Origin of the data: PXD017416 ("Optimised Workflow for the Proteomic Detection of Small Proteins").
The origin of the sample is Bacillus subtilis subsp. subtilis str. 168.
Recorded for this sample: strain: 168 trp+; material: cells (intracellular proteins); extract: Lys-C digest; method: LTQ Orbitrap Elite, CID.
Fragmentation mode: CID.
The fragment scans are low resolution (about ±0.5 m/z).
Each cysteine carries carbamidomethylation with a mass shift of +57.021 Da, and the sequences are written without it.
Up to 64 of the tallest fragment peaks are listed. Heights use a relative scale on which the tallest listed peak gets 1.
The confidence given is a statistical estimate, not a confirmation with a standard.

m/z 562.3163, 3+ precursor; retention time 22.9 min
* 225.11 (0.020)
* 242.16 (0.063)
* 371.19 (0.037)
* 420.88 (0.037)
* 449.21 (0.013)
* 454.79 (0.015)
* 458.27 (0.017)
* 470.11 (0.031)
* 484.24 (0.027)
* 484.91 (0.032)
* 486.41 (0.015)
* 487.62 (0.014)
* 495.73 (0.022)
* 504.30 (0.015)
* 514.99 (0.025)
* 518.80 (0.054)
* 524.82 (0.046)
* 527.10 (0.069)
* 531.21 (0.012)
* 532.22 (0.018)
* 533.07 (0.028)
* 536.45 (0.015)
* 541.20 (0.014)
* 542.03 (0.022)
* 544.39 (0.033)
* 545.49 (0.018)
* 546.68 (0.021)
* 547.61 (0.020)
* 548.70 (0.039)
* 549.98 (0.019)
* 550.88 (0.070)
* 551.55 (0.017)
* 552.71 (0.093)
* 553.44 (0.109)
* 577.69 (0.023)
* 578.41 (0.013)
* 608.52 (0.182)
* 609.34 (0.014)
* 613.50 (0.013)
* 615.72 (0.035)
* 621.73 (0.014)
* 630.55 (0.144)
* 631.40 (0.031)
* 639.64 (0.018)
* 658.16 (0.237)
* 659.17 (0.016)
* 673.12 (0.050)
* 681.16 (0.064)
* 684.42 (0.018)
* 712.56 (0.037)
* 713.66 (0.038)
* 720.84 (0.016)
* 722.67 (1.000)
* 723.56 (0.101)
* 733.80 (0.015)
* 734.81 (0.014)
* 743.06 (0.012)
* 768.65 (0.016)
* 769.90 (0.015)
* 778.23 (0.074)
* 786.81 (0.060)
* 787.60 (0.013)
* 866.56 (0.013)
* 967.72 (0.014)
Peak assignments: 608.52 -> y12++; 658.16 -> y13++ +V; 722.67 -> y14++ +E; 242.16 -> b2 +IQ; 371.19 -> b3 +E; 470.11 -> b4 +V; 542.03 -> b10++; 225.11 -> b2-NH3
Candidate: IQEVVSNVGRVSGNVK
Estimated confidence: high
PTMs: none; Molecular formula: C71H125N23O24; Calculated monoisotopic mass: 1683.9268 Da; Backbone bonds with an ion: 4 of 15; Protein match: ATP synthase gamma chain (atpG, P37810); Species: Bacillus subtilis; Observed mass: 1683.927 Da; Stretches of unproven order: I1-Q2, V5-R10, V11-K16